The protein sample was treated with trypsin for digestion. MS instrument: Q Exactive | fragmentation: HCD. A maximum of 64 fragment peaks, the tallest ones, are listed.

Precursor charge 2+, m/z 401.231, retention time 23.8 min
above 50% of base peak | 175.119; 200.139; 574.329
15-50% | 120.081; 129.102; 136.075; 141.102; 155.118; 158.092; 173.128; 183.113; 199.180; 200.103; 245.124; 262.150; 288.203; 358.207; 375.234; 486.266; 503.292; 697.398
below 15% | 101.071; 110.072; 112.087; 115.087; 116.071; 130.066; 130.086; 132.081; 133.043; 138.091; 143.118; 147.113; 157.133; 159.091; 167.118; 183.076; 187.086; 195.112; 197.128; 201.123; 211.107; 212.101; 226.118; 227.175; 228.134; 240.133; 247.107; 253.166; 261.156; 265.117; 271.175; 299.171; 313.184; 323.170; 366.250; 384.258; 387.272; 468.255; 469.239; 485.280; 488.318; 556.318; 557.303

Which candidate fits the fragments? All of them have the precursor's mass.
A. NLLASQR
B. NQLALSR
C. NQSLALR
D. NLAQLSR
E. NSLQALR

Answer: D

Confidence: high, 99%
Ion assignments:
101.071	immonium Q
112.087	immonium R-NH3
158.092	y(1)-NH3
173.128	internal-LS-CO
175.119	y(1)
183.113	internal-LS-H2O
200.103	internal-AQ
200.139	a(2)
201.123	internal-LS
211.107	b(2)-NH3
228.134	b(2)
245.124	y(2)-NH3
262.150	y(2)
271.175	a(3)
299.171	b(3)
313.184	internal-LAQ
358.207	y(3)-NH3
375.234	y(3)
485.280	y(4)-H2O
486.266	y(4)-NH3
503.292	y(4)
556.318	y(5)-H2O
557.303	y(5)-NH3
574.329	y(5)